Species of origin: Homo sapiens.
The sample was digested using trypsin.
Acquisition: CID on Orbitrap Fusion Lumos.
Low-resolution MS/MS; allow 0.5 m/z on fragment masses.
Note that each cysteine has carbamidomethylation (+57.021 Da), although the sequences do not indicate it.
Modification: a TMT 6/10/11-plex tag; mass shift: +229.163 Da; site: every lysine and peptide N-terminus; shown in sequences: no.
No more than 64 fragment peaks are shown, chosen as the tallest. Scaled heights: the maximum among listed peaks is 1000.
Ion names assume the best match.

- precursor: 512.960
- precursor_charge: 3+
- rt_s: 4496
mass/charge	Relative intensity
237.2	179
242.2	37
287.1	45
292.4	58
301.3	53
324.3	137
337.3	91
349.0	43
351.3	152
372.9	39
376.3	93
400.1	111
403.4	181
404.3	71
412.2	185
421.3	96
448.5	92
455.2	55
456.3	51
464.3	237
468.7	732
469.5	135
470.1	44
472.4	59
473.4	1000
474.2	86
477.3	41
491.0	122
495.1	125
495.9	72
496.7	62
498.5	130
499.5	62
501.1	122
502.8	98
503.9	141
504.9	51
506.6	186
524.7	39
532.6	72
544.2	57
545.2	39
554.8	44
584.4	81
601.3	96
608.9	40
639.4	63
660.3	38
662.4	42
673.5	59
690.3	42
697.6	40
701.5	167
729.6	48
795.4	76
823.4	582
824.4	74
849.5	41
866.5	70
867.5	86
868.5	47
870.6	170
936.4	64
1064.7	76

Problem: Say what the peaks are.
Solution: y(1) 376.3; y(2) 473.4; y(2)(2+) 237.2; y(3) 601.3; b(4) 660.3; b(5) 823.4; b(5)(2+) 412.2; b(6) 936.4; b(6)(2+) 468.7; b(7) 1064.7; y(3)-NH3 584.4; b(5)-H2O(2+) 403.4; y(2)+i 474.2; b(5)+i 824.4

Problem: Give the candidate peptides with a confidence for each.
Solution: {"DVESYLQPK": 0.98}

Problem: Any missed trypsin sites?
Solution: None present.